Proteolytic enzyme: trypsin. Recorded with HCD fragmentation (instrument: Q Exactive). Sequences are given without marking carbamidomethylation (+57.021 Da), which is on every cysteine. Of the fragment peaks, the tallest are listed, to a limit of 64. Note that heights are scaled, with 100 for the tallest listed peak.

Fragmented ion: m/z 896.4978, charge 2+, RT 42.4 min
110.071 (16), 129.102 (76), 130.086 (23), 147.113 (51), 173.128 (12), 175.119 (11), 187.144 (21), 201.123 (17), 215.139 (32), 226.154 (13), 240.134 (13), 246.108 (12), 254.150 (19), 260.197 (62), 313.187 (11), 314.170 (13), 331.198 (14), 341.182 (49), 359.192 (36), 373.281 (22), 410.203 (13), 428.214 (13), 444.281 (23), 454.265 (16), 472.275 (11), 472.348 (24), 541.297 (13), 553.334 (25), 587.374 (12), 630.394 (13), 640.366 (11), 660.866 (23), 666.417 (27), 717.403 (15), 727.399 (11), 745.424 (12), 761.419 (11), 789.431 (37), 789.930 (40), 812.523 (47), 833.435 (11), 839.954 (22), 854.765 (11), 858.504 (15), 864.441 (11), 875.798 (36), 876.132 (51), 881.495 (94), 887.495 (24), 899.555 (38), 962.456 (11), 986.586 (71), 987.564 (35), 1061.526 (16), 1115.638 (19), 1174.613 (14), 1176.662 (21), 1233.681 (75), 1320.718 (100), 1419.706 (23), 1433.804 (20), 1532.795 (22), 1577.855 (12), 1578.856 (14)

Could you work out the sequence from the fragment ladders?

A neutral mass of 1790.981 Da follows from the precursor at m/z 896.4978 with charge 2+.

y ions in order from the C-terminus, measured from water plus a proton (19.018):
y1 147.113: +128.095 = K
y2 260.197: +113.084 = L/I
y3 373.281: +113.084 = L/I
y4 472.348: +99.067 = V
y5 587.374: +115.026 = D
y7 812.523: +225.149 = possibly K + P (order not shown)
y8 899.555: +87.032 = S
y9 986.586: +87.031 = S
y10 1176.662: +190.076 = W(+3.99)
y11 1233.681: +57.019 = G
y12 1320.718: +87.037 = S
y13 1433.804: +113.086 = L/I
y15 1577.855: +144.051 = possibly G + S (order not shown)
From the last y ion to the intact peptide (MH+): 214.13 = possibly L/I + T (order not shown)

Here is the b series, read from the N-terminus and starting from a proton (1.007):
b2 215.139: +214.132 = possibly L/I + T (order not shown)
b4 359.192: +144.053 = possibly G + S (order not shown)
b5 472.275: +113.083 = L/I
b 1419.706: +947.431 = an unread stretch
b 1532.795: +113.089 = L/I
Mass difference, last b ion to MH+ minus H2O: 241.18 = possibly K + L/I (order not shown)

Partial sequence: (214.132 Da)(144.053 Da)LSGW[Trp->Kynurenin]SS(225.149 Da)DVLLK. Each L may be isoleucine.

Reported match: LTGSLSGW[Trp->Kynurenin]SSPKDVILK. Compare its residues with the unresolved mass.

214.132 Da is LT, whose residues add up to 214.132.
144.053 Da is GS, whose residues add up to 144.053.
225.149 Da is PK, whose residues add up to 225.148.
Peptide mass: 1790.978 Da (calculated).

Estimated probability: 90%
Identified fragments:
1320.718  y12
129.102  y1-H2O
1233.681  y11
986.586  y9
260.197  y2
147.113  y1
341.182  b4-H2O
812.523  y7
789.930  y15^2+ 13C
899.555  y8
789.431  y15^2+
359.192  b4
215.139  b2
666.417  PKDVIL internal
553.334  PKDVI internal
472.348  y4
887.495  precursor-H2O^2+
660.866  y12^2+
1419.706  b14
444.281  a5
130.086  y1-NH3
839.954  y16^2+
1532.795  b15
373.281  y3
1176.662  y10
187.144  a2
1433.804  y13
254.150  b3-H2O
201.123  SL internal
454.265  b5-H2O
717.403  y13^2+
1578.856  y15 13C
331.198  a4
541.297  b6-H2O
428.214  SPKD internal
226.154  PK internal
587.374  y5
173.128  SL-CO internal
246.108  TGS internal
1577.855  y15
472.275  b5
313.187  SPK internal
962.456  b10-H2O